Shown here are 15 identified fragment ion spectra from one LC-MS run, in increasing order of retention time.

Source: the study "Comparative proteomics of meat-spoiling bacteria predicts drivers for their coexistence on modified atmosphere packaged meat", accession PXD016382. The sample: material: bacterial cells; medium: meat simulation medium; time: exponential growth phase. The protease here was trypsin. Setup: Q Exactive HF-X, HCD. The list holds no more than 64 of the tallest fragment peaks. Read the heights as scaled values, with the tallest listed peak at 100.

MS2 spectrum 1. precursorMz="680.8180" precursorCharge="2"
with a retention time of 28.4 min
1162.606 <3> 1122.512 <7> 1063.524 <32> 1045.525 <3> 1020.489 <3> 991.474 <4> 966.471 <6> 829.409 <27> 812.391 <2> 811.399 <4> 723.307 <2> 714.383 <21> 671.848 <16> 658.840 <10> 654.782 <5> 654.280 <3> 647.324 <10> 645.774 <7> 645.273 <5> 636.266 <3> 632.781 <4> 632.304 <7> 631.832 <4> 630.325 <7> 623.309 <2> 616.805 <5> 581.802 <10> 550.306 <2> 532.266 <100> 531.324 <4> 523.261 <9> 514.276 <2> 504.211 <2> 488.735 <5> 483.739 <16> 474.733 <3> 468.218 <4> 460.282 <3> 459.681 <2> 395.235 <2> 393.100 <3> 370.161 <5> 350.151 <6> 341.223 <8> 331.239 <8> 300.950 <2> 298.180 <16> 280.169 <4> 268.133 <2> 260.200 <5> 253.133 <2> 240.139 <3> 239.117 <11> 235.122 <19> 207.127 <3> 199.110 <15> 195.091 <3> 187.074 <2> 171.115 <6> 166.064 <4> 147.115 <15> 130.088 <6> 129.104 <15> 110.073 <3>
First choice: THMSAWNTGNNK [0.90]
Formula: C56H85N19O19S; Monoisotopic mass: 1359.5990 Da; Share of listed intensity explained: 14%; Bond coverage: 4 of 11; Organism: Carnobacterium maltaromaticum; Precursor neutral mass: 1359.621 Da
Labelled peaks: {"y1": 147.115, "y6": 647.324, "y9": 991.474, "y10": 1122.512, "b2": 239.117, "b3": 370.161, "y1-H2O": 129.104, "y1-NH3": 130.088, "Imm-H": 110.073}

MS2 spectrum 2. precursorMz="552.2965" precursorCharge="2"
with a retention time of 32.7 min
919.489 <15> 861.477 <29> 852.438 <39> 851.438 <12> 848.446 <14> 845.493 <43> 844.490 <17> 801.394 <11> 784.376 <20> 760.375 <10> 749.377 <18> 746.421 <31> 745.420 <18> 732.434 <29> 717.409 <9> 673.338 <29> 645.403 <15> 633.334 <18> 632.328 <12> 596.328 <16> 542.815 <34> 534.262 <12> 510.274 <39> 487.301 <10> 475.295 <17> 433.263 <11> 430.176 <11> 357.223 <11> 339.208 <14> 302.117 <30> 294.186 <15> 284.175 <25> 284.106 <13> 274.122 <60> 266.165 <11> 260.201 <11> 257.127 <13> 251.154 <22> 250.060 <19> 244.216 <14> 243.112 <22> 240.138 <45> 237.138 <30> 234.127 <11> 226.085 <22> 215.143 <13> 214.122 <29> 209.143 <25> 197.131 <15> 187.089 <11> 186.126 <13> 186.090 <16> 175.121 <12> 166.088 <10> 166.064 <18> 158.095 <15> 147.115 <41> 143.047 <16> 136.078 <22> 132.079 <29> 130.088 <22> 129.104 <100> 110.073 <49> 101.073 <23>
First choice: NQESGLTNIK [0.90]
Formula: C45H78N14O18; Monoisotopic mass: 1102.5619 Da; Share of listed intensity explained: 24%; Bond coverage: 6 of 9; Organism: Carnobacterium maltaromaticum; Precursor neutral mass: 1102.578 Da
Labelled peaks: {"y1": 147.115, "y2": 260.201, "y4": 475.295, "y6": 645.403, "y7": 732.434, "y8": 861.477, "b2": 243.112, "y1-H2O": 129.104, "y1-NH3": 130.088, "y3-NH3": 357.223, "b2-NH3": 226.085, "Imm-Q": 101.073}

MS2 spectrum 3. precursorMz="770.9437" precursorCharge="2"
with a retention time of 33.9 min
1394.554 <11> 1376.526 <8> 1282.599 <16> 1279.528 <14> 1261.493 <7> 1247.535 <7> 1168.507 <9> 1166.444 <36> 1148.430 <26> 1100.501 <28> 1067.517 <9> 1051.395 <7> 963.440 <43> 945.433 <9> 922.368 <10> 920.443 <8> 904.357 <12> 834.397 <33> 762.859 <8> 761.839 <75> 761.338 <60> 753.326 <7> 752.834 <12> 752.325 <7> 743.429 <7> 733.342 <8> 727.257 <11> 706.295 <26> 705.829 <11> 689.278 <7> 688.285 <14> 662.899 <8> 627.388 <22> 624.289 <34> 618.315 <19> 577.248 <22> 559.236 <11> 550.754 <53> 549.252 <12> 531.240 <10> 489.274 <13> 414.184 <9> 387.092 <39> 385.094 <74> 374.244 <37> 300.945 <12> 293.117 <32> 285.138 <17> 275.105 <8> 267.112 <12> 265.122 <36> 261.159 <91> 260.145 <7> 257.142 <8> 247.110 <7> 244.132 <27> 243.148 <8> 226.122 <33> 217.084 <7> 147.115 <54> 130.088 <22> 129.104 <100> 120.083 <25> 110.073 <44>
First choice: SEAPVVSKPAVETVK [0.90]
Formula: C68H117N17O23; Monoisotopic mass: 1539.8508 Da; Share of listed intensity explained: 15%; Bond coverage: 4 of 14; Organism: Carnobacterium maltaromaticum; Precursor neutral mass: 1539.873 Da
Labelled peaks: {"y1": 147.115, "y7": 743.429, "y12²⁺": 627.388, "y13²⁺": 662.899, "b2": 217.084, "y1-H2O": 129.104, "y1-NH3": 130.088}
Probable co-eluting peptide: EYFHETDEDINK, charge 2, m/z 770.34; its peaks: y2 261.159, b2 293.117, y3 374.244, y4 489.274, b4 577.248, y5 618.315, b5 706.295, y6 733.342, y7 834.397, b7 922.368, y8 963.440, y9 1100.501, b9 1166.444, b10 1279.528

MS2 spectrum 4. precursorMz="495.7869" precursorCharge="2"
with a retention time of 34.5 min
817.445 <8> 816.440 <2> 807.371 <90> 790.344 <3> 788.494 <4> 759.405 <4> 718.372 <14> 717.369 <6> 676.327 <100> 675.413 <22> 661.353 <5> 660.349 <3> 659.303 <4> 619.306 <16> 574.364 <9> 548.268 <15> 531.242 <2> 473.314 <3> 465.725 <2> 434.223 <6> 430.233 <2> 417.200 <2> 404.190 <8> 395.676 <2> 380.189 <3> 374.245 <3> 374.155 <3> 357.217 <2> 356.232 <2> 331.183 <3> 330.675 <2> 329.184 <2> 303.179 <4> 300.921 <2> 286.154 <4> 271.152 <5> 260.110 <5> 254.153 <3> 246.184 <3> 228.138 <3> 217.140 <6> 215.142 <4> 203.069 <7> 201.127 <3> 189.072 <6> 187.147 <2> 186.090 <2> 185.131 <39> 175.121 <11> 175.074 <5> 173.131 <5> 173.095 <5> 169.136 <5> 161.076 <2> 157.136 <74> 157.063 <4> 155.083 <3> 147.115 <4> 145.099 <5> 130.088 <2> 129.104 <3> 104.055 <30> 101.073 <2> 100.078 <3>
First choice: SDITTVQVK [0.90]
Formula: C42H75N11O16; Monoisotopic mass: 989.5393 Da; Share of listed intensity explained: 12%; Bond coverage: 7 of 8; Organism: Carnobacterium maltaromaticum; Precursor neutral mass: 989.559 Da
Labelled peaks: {"y1": 147.115, "y2": 246.184, "y3": 374.245, "y4": 473.314, "y5": 574.364, "y6": 675.413, "y7": 788.494, "b2": 203.069, "b4": 417.200, "y1-H2O": 129.104, "y1-NH3": 130.088, "y3-H2O": 356.232, "y3-NH3": 357.217, "a2": 175.074, "Imm-Q": 101.073}
Probable co-eluting peptide: ATVGPEMGVK, charge 2, m/z 494.77; its peaks: b2 173.095, b4 329.184, y6 660.349, y7 717.369, y8 816.440

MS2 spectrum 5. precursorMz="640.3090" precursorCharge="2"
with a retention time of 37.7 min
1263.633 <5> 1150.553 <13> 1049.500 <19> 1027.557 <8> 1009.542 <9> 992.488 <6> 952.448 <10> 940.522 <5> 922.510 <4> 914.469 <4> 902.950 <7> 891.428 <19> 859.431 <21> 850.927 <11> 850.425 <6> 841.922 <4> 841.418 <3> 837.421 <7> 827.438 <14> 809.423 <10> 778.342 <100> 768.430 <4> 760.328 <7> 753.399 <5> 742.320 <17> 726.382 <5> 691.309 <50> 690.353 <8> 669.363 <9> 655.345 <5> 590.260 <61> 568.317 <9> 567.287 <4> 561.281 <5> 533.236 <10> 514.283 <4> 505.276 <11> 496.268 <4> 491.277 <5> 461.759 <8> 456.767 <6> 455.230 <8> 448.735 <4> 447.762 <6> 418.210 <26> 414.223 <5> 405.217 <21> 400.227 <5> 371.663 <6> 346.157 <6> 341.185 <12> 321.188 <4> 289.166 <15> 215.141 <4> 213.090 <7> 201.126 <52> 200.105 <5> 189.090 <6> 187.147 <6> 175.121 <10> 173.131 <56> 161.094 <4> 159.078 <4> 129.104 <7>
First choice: AGAQDFSEAVER [0.90]
Formula: C53H82N16O21; Monoisotopic mass: 1278.5840 Da; Share of listed intensity explained: 13%; Bond coverage: 5 of 11; Organism: Carnobacterium maltaromaticum; Precursor neutral mass: 1278.603 Da
Labelled peaks: {"y1": 175.121, "y6": 690.353, "y7": 837.421, "y8": 952.448, "b3": 200.105, "b6": 590.260}

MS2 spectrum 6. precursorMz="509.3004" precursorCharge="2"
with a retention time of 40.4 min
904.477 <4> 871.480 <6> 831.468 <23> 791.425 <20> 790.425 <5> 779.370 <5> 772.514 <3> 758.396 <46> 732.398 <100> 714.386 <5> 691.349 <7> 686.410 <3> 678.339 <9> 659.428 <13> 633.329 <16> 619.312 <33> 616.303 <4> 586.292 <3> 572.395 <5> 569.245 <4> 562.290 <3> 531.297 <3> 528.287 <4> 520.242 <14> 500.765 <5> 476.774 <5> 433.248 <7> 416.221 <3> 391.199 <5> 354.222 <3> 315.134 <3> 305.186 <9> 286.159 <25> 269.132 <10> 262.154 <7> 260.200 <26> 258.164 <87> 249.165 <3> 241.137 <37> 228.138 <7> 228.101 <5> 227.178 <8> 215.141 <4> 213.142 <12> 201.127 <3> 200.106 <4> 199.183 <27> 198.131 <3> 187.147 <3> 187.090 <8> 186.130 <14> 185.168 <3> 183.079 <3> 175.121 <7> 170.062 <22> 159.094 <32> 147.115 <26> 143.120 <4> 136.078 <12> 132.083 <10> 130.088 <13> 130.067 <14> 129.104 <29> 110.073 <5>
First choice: LIITSDVEK [0.90]
Formula: C45H80N10O16; Monoisotopic mass: 1016.5754 Da; Share of listed intensity explained: 16%; Bond coverage: 3 of 8; Organism: Carnobacterium maltaromaticum; Precursor neutral mass: 1016.586 Da
Labelled peaks: {"y1": 147.115, "y6": 678.339, "y7": 791.425, "b2": 227.178, "b8": 871.480, "y1-H2O": 129.104, "y1-NH3": 130.088, "a2": 199.183}
Probable co-eluting peptide: AKDTAEYIIEESR, charge 3, m/z 508.93; its peaks: y1 175.121, y2 262.154, y3 391.199, b4 416.221, y4 520.242, b6 616.303, y5 633.329, b7 779.370

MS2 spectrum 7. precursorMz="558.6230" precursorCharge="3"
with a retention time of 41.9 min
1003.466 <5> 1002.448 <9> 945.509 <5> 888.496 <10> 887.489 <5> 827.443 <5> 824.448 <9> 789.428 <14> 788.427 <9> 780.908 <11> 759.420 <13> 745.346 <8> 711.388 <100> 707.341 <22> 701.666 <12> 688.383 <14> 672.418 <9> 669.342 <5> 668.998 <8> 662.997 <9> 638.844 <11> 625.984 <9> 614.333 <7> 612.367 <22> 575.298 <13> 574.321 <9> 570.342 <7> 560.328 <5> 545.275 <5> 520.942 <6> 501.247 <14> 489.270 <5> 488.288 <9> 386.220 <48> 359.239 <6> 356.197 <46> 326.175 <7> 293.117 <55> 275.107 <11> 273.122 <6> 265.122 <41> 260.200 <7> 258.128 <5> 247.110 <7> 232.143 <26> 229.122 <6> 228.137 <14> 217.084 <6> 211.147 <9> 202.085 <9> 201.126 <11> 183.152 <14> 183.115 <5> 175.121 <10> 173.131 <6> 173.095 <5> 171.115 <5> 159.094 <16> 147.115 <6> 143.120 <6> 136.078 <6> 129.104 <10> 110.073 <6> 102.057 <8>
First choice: KAAEESEEQIAEALR [0.90]
Formula: C69H116N20O28; Monoisotopic mass: 1672.8268 Da; Share of listed intensity explained: 8%; Bond coverage: 5 of 14; Organism: Carnobacterium maltaromaticum; Precursor neutral mass: 1672.847 Da
Labelled peaks: {"y1": 175.121, "y3": 359.239, "y4": 488.288, "y6": 672.418, "b7": 745.346, "b9": 1002.448, "b2-NH3": 183.115, "Imm-E": 102.057}

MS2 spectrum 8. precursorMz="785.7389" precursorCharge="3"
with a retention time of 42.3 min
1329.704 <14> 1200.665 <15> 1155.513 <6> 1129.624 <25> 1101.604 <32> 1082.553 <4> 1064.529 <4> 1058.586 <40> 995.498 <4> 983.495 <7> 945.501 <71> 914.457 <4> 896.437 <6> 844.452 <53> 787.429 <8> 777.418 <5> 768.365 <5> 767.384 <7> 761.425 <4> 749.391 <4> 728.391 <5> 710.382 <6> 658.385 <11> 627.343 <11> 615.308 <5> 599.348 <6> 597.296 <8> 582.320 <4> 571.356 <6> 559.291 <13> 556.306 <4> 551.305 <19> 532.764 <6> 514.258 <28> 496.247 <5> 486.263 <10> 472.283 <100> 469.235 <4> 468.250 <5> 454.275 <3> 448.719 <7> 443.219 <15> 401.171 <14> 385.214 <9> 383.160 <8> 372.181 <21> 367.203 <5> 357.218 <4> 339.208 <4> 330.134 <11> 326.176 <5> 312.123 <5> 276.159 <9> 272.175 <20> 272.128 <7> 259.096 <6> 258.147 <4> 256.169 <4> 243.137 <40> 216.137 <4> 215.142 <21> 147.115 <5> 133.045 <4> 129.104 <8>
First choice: SSSKPYVM[Oxidation]VC[Carbamidomethyl]VPSGVTEVEKR [0.90]
Formula: C100H167N27O34S2; Monoisotopic mass: 2354.1610 Da; Share of listed intensity explained: 13%; Bond coverage: 7 of 20; Organism: Carnobacterium maltaromaticum; Precursor neutral mass: 2354.195 Da
Labelled peaks: {"y6": 761.425, "y10": 1101.604, "y10²⁺": 551.305, "y11": 1200.665, "y17²⁺": 983.495, "b7": 749.391, "b8": 896.437, "b8²⁺": 448.719, "b9": 995.498, "y19-NH3²⁺": 1082.553, "Imm-C(cam)": 133.045}

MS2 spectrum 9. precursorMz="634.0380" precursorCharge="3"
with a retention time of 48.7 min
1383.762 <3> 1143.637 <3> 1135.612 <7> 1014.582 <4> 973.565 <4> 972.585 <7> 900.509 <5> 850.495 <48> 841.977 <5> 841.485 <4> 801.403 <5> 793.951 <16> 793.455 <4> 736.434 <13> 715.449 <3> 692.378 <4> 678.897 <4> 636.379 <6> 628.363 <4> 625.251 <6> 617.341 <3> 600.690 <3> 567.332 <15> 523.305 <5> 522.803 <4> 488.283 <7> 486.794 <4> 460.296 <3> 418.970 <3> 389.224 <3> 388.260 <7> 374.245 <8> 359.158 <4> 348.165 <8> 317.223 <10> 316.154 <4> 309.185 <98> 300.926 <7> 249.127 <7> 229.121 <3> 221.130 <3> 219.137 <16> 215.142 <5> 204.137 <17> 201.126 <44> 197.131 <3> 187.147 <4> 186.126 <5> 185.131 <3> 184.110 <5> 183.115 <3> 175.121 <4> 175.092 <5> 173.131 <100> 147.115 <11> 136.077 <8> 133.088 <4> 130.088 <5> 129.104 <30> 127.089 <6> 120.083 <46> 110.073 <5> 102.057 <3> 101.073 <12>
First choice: TVLDSLKENGKDVIAIGK [0.99]
Formula: C83H146N22O28; Monoisotopic mass: 1899.0677 Da; Share of listed intensity explained: 51%; Bond coverage: 10 of 17; Organism: Carnobacterium maltaromaticum; Precursor neutral mass: 1899.092 Da
Labelled peaks: {"y1": 147.115, "y2": 204.137, "y3": 317.223, "y4": 388.260, "y7": 715.449, "y11": 1143.637, "y12²⁺": 636.379, "y14²⁺": 736.434, "y15²⁺": 793.951, "y16²⁺": 850.495, "y16³⁺": 567.332, "b2": 201.126, "y1-H2O": 129.104, "y1-NH3": 130.088, "y2-H2O": 186.126, "y16-H2O²⁺": 841.485, "y16-NH3²⁺": 841.977, "b2-H2O": 183.115, "a2": 173.131, "p-NH3³⁺": 628.363, "int. IA": 185.131, "int. LD": 229.121, "int. LDS": 316.154, "Imm-E": 102.057}

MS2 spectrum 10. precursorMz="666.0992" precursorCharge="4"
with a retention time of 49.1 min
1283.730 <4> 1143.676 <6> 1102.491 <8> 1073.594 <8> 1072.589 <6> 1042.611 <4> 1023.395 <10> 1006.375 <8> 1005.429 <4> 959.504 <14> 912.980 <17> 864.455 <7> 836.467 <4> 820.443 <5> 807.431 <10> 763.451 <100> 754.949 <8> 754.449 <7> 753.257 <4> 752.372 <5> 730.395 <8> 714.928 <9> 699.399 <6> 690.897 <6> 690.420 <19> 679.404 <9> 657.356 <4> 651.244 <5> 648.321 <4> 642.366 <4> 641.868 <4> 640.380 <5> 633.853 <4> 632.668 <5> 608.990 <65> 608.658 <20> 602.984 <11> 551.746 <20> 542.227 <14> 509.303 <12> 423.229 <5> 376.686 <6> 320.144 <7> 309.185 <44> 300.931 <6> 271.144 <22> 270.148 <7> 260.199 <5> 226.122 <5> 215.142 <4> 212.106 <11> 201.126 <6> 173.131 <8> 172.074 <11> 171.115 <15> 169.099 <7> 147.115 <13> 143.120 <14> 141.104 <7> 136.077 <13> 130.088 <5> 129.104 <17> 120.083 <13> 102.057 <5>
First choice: NGVYDMDNNIPATITSHKPGYLIK [0.90]
Formula: C118H185N31O37S; Monoisotopic mass: 2660.3268 Da; Share of listed intensity explained: 39%; Bond coverage: 11 of 23; Organism: Carnobacterium maltaromaticum; Precursor neutral mass: 2660.368 Da
Labelled peaks: {"y1": 147.115, "y2": 260.199, "y6": 690.420, "y9": 1042.611, "y10": 1143.676, "y12²⁺": 679.404, "y13²⁺": 714.928, "y14²⁺": 763.451, "y14³⁺": 509.303, "b2": 172.074, "b3": 271.144, "b9": 1023.395, "y1-H2O": 129.104, "y1-NH3": 130.088, "y14-H2O²⁺": 754.449, "b9-NH3": 1006.375, "int. PAT": 270.148, "Imm-Y": 136.077, "y14-H2O²⁺+i": 754.949}
Probable co-eluting peptide: VAPNSENPLLTQGHLFEK, charge 3, m/z 665.36; its peaks: b2 171.115, y3 423.229, y6 730.395, y8 959.504, y9 1072.589

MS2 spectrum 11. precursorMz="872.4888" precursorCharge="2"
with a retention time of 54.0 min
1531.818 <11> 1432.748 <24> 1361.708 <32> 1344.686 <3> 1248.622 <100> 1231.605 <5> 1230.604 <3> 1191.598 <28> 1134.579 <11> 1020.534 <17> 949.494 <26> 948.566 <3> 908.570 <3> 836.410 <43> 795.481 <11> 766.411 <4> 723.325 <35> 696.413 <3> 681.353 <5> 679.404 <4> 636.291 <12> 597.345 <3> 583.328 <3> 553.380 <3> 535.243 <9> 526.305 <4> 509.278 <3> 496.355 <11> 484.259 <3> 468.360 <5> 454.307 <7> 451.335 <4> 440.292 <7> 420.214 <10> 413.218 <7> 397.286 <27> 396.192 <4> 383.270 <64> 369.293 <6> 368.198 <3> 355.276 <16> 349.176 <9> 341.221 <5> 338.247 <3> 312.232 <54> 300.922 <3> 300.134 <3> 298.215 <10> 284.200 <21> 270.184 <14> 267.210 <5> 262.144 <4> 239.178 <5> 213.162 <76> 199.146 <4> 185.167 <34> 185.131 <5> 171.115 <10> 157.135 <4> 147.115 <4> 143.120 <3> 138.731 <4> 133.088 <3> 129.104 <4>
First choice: IVVALGGNAILSTDASDK [0.99]
Formula: C75H130N20O27; Monoisotopic mass: 1742.9414 Da; Share of listed intensity explained: 87%; Bond coverage: 16 of 17; Organism: Carnobacterium maltaromaticum; Precursor neutral mass: 1742.963 Da
Labelled peaks: {"y1": 147.115, "y2": 262.144, "y3": 349.176, "y4": 420.214, "y5": 535.243, "y6": 636.291, "y7": 723.325, "y8": 836.410, "y9": 949.494, "y10": 1020.534, "y11": 1134.579, "y12": 1191.598, "y13": 1248.622, "y14": 1361.708, "y14²⁺": 681.353, "y15": 1432.748, "y16": 1531.818, "y16²⁺": 766.411, "b2": 213.162, "b3": 312.232, "b4": 383.270, "b5": 496.355, "b6": 553.380, "b9": 795.481, "b10": 908.570, "y1-H2O": 129.104, "y13-H2O": 1230.604, "y13-NH3": 1231.605, "y14-NH3": 1344.686, "a2": 185.167, "a4": 355.276, "a5": 468.360, "int. VA-CO": 143.120, "int. AL-CO": 157.135, "int. VA": 171.115, "int. AL": 185.131, "int. VV": 199.146, "int. VVA": 270.184, "int. VAL": 284.200, "int. AIL": 298.215, "int. GGNA": 300.134, "int. VALG": 341.221}

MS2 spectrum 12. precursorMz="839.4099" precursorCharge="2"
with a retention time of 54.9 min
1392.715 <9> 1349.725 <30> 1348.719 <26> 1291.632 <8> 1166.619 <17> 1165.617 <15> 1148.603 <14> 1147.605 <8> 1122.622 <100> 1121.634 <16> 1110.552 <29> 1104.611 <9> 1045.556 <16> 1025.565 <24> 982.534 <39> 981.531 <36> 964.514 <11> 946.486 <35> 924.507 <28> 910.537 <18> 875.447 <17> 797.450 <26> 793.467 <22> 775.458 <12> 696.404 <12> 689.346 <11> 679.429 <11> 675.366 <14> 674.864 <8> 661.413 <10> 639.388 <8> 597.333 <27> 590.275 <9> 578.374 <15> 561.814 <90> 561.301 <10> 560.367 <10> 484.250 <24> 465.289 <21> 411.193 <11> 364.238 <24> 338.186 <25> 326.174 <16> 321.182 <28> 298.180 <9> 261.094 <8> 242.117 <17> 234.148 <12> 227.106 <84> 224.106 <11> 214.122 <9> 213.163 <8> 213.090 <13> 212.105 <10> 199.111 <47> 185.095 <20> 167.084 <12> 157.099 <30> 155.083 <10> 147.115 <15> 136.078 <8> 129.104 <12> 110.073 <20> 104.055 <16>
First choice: VSAEDMVASVVHDYR [0.90]
Formula: C71H112N20O25S; Monoisotopic mass: 1676.7828 Da; Share of listed intensity explained: 12%; Bond coverage: 7 of 14; Organism: Carnobacterium maltaromaticum; Precursor neutral mass: 1676.805 Da
Labelled peaks: {"y2": 338.186, "y4": 590.275, "y5": 689.346, "y7": 875.447, "y8": 946.486, "y9": 1045.556, "y11": 1291.632, "Imm-M": 104.055, "Imm-H": 110.073, "Imm-Y": 136.078}

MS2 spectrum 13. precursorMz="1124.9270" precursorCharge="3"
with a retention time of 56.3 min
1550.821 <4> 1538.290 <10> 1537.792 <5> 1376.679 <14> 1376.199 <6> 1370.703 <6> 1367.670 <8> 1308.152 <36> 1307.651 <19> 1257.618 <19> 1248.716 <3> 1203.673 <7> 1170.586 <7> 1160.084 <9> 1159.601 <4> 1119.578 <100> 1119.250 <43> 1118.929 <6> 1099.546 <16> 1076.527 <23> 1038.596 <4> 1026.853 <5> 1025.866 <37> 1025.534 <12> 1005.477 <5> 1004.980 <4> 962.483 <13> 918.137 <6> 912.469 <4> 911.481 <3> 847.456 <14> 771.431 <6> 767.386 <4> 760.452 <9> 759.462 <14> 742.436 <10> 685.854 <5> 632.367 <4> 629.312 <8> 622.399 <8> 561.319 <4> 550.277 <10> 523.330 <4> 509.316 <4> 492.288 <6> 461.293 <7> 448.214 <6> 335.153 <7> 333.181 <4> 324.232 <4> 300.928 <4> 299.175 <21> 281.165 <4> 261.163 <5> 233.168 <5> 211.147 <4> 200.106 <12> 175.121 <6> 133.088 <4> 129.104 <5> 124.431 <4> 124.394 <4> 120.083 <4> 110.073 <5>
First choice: QAVPLIHPQAPLVGTGMEYISAHDSGAALIC[Carbamidomethyl]R [0.99]
Formula: C148H238N42O44S2; Monoisotopic mass: 3371.7119 Da; Share of listed intensity explained: 78%; Bond coverage: 17 of 31; Organism: Carnobacterium maltaromaticum; Precursor neutral mass: 3371.759 Da
Labelled peaks: {"y1": 175.121, "y2": 335.153, "y4²⁺": 281.165, "y5": 632.367, "y8": 847.456, "y9": 962.483, "y10": 1099.546, "y10²⁺": 550.277, "y11": 1170.586, "y12": 1257.618, "y12²⁺": 629.312, "y13": 1370.703, "y13²⁺": 685.854, "y14²⁺": 767.386, "y19²⁺": 1004.980, "y25²⁺": 1307.651, "y26²⁺": 1376.199, "y29²⁺": 1537.792, "y29³⁺": 1025.534, "b2": 200.106, "b3": 299.175, "b5": 509.316, "b6": 622.399, "b7": 759.462, "y26-NH3²⁺": 1367.670, "b5-NH3": 492.288, "b7-NH3": 742.436, "b10-NH3": 1038.596, "b12-NH3": 1248.716, "p-H2O³⁺": 1118.929, "p-NH3³⁺": 1119.250, "int. PL": 211.147, "int. PLI": 324.232, "int. PLIH": 461.293, "Imm-H": 110.073, "y19²⁺+i": 1005.477, "y29³⁺+i": 1025.866, "p-NH3³⁺+i": 1119.578, "y25²⁺+i": 1308.152, "y29²⁺+i": 1538.290}

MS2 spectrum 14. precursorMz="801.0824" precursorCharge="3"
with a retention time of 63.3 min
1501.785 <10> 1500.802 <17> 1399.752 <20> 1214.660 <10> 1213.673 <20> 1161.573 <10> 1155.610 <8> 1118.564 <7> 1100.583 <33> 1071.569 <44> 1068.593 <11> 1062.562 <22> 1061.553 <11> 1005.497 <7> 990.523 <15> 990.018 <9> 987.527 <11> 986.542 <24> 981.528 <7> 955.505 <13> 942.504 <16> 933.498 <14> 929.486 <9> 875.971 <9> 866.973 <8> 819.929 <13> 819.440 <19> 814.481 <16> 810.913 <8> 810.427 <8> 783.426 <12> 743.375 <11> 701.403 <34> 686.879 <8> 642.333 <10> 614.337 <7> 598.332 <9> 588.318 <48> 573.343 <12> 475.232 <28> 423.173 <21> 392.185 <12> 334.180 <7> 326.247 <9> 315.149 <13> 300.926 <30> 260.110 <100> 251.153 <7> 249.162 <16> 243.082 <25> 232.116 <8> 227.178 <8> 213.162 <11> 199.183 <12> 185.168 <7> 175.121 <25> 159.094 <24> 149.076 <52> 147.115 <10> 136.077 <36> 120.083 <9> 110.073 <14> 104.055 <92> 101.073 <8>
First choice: MQYIDIHTWLNGDLLLNADR [0.99]
Formula: C107H165N29O32S; Monoisotopic mass: 2400.1896 Da; Share of listed intensity explained: 67%; Bond coverage: 15 of 19; Organism: Carnobacterium maltaromaticum; Precursor neutral mass: 2400.225 Da
Labelled peaks: {"y1": 175.121, "y4": 475.232, "y5": 588.318, "y6": 701.403, "y7": 814.481, "y9": 986.542, "y10": 1100.583, "y11": 1213.673, "y12": 1399.752, "y13": 1500.802, "y14²⁺": 819.440, "y15²⁺": 875.971, "y16²⁺": 933.498, "y18²⁺": 1071.569, "b2": 260.110, "b3": 423.173, "y11-H2O²⁺": 598.332, "y14-H2O²⁺": 810.427, "y14-NH3²⁺": 810.913, "y15-H2O²⁺": 866.973, "y17-NH3²⁺": 981.528, "y18-H2O²⁺": 1062.562, "b2-NH3": 243.082, "a2": 232.116, "int. LL-CO": 199.183, "int. LL": 227.178, "int. IH": 251.153, "int. YID": 392.185, "Imm-Q": 101.073, "Imm-M": 104.055, "Imm-H": 110.073, "Imm-Y": 136.077, "Imm-W": 159.094}

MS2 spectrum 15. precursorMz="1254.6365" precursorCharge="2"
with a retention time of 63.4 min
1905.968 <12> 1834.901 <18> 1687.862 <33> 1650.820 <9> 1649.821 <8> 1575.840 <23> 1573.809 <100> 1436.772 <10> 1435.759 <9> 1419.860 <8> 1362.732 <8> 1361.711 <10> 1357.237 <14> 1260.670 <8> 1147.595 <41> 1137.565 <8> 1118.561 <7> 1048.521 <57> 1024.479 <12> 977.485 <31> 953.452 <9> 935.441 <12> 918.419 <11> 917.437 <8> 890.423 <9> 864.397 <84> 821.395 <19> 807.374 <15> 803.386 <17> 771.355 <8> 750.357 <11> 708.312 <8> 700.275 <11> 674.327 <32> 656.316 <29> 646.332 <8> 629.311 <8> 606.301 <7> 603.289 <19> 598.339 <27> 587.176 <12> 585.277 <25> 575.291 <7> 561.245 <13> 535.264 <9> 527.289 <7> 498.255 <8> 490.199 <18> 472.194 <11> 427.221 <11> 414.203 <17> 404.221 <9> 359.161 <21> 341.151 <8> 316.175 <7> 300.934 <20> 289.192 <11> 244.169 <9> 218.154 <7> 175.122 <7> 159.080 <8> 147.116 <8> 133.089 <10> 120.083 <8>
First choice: GTEAMLAFNPDTIVALGGGSAMDAAK [0.90]
Formula: C107H174N28O37S2; Monoisotopic mass: 2507.2036 Da; Share of listed intensity explained: 70%; Bond coverage: 21 of 25; Organism: Carnobacterium maltaromaticum; Precursor neutral mass: 2507.258 Da
Labelled peaks: {"y1": 147.116, "y2": 218.154, "y3": 289.192, "y4": 404.221, "y5": 535.264, "y6": 606.301, "y8": 750.357, "y9": 807.374, "y10": 864.397, "y11": 977.485, "y12": 1048.521, "y13": 1147.595, "y14": 1260.670, "y15": 1361.711, "y17": 1573.809, "y18": 1687.862, "y19": 1834.901, "y20": 1905.968, "b2": 159.080, "b4": 359.161, "b5": 490.199, "b6": 603.289, "b7": 674.327, "b8": 821.395, "b9": 935.441, "b4-H2O": 341.151, "b5-H2O": 472.194, "b6-H2O": 585.277, "b7-H2O": 656.316, "b8-H2O": 803.386, "b9-H2O": 917.437, "b9-NH3": 918.419, "a6": 575.291, "a7": 646.332, "int. AML": 316.175, "Imm-F": 120.083}